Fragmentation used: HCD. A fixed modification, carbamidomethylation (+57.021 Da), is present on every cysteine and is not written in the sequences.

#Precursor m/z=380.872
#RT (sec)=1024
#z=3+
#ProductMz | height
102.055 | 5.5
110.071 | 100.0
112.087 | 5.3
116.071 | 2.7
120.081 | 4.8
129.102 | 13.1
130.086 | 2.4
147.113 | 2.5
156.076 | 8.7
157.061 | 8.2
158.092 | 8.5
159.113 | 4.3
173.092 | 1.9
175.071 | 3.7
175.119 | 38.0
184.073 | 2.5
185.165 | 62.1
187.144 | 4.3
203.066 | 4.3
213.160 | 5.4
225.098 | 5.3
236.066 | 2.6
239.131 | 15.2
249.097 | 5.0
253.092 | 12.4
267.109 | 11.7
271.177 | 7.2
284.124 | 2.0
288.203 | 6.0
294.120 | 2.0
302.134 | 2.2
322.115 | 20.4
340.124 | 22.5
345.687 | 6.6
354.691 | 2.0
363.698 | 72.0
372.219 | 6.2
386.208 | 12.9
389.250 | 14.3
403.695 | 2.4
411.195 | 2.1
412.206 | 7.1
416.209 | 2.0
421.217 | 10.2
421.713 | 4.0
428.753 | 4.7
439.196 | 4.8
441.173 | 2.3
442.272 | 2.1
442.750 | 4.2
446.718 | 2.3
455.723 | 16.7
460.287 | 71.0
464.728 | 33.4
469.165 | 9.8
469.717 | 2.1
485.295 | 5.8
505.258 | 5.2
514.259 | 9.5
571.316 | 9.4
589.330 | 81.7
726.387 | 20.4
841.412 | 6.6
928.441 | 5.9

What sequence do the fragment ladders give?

The precursor's neutral mass is 1139.594 Da, given m/z 380.872 and charge 3+.

Start at 19.018 (water plus a proton) and follow the y series from the C-terminus:
y1 175.119: +156.101 = R
y2 288.203: +113.084 = L/I
y3 389.250: +101.047 = T
y4 460.287: +71.037 = A
y5 589.330: +129.043 = E
y6 726.387: +137.057 = H
y7 841.412: +115.025 = D
y8 928.441: +87.029 = S
MH+ exceeds the last y ion by 212.16, corresponding to tentatively L/I + V, order unknown

That gives (212.16 Da)SDHEATLR; these steps do not settle the rest. I and L are not distinguished.

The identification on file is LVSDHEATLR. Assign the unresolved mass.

- LV: calculated 212.152, observed 212.16
Peptide mass: 1139.593 Da (calculated).

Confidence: confident, 99%
Interpreted peaks:
y1	175.12
y2	288.20
y3	389.25
y4	460.29
y5	589.33
y6	726.39
y6^2	363.70
y7	841.41
y8	928.44
y8^2	464.73
y9^2	514.26
b2	213.16
y1-NH3	158.09
y2-NH3	271.18
y5-H2O	571.32
y6-H2O^2	354.69
y7-H2O^2	412.21
y8-H2O^2	455.72
y9-H2O^2	505.26
a2	185.17
int. AT	173.09
int. SD-CO	175.07
int. SD	203.07
int. DH-CO	225.10
int. HE-H2O	249.10
int. DH	253.09
int. HE	267.11
int. VSD-H2O	284.12
int. VSD	302.13
int. SDH-H2O	322.12
int. SDH	340.12
int. VSDH	439.20
int. SDHE	469.17
immonium E	102.06
immonium H	110.07
immonium R-NH3	112.09